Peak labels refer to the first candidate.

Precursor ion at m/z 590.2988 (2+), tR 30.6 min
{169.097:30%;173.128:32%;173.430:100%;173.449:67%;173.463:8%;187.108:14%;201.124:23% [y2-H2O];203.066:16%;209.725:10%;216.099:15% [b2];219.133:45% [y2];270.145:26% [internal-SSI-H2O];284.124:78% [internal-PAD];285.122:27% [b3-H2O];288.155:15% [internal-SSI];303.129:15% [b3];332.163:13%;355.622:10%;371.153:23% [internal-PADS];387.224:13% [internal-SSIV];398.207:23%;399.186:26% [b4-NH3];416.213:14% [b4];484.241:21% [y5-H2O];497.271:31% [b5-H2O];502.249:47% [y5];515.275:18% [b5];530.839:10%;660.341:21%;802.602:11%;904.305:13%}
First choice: QSSIVYPADSI (firm, 99%)
Modified residues: none; Precursor error: +1.0 ppm; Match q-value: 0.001; Source protein: NAD(P)-binding oxidoreductase (CD630_28550, Q183U0); Observed mass: 1178.583 Da

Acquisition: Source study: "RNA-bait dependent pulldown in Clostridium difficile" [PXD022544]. Organism: Clostridioides difficile 630. Bait RNAs coupled to adaptor-biotin streptavidin Dynabeads M-270; lysate applied, washed, eluted with LDS sample buffer; LC-MS/MS on Orbitrap Fusion. Proteins were subjected to digestion with trypsin. Fragment spectra were generated by HCD and measured on Orbitrap Fusion.